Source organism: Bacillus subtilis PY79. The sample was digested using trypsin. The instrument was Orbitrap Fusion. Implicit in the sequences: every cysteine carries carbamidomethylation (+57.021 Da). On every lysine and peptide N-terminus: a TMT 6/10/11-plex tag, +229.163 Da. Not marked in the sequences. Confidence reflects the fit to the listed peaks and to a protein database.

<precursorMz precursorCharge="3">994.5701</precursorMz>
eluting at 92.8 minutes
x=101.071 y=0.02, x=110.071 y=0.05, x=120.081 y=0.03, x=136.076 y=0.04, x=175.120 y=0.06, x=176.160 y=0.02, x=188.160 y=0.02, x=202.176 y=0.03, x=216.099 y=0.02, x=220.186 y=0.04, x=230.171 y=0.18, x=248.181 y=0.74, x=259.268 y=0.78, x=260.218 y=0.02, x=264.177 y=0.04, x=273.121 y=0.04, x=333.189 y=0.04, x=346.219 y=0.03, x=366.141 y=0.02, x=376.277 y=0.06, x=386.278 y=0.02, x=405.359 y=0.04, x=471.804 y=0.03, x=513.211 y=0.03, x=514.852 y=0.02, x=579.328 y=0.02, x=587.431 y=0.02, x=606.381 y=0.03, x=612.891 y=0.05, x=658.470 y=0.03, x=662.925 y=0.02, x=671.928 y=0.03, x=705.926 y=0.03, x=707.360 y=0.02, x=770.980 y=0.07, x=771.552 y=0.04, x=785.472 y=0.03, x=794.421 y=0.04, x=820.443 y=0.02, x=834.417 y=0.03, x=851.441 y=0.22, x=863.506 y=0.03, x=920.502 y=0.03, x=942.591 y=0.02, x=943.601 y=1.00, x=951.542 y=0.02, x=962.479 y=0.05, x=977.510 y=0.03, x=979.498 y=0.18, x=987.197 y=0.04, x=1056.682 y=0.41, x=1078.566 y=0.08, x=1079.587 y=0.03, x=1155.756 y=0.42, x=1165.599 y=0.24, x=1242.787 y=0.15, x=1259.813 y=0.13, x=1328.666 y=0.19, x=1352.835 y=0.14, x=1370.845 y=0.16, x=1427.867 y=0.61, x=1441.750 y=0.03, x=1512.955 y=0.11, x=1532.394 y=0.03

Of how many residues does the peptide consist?
It has 25 residues.

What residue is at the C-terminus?
It is arginine (R).

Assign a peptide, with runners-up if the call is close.
KAIGDLVSQGLLYSVQGGGTFVASR, 99%

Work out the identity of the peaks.
943.601  b5
1427.867  b10
1155.756  b7
1056.682  b6
1165.599  y12
851.441  y9
1328.666  y13
979.498  y10
230.171  cleaved tag
1370.845  b9
1242.787  b8
1352.835  b9-H2O
1078.566  y11
770.980  b11^2
175.120  y1
962.479  y10-NH3
612.891  b8-H2O^2
136.076  Y immonium
273.121  internal SQG
771.552  b3
333.189  y3
794.421  y8
705.926  b10-NH3^2
1441.750  y14
658.470  b2
120.081  F immonium
834.417  y9-NH3
587.431  b1
216.099  internal SQ
579.328  y5
386.278  b3^2
101.071  Q immonium

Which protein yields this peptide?
Arabinose metabolism transcriptional repressor (araR, P96711), residues 46 to 70.

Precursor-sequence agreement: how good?
Expected m/z 994.5657; deviation +4.5 ppm.

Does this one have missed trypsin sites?
1; cleavage was missed after K1.

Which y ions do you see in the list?
y1, y3, y5, y8, y9, y10, y11, y12, y13 and y14.